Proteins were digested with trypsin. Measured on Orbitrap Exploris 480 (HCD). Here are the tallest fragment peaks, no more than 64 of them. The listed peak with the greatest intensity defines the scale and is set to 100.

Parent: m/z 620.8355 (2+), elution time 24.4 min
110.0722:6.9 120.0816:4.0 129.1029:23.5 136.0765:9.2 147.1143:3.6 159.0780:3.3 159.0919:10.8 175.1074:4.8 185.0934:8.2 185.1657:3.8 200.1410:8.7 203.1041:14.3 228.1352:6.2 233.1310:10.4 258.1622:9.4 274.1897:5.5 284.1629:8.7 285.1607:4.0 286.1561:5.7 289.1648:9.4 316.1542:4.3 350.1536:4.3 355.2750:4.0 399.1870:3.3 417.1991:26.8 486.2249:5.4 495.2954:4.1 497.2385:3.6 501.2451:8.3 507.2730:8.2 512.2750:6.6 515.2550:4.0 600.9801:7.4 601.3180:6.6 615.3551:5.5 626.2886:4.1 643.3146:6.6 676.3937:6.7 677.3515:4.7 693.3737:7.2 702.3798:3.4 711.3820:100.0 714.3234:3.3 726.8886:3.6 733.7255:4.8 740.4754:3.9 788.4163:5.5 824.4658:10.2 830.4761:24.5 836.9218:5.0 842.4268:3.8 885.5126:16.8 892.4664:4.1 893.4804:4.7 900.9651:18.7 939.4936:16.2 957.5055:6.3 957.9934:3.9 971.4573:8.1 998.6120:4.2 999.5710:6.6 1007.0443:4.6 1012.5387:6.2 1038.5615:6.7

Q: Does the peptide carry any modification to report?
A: No reportable modification.

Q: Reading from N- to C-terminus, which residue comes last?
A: R (arginine).

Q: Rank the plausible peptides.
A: TTVDIPLPDGGR, probability 0.99

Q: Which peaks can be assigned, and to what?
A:
y3 289.1648
y5 501.2451
y7 711.3820
y8 824.4658
y9 939.4936
y10 1038.5615
b2 203.1041
b4 417.1991
y7-H2O 693.3737
b2-H2O 185.0934
b3-H2O 284.1629
b4-H2O 399.1870
b5-H2O 512.2750
a2 175.1074
internal TVD 316.1542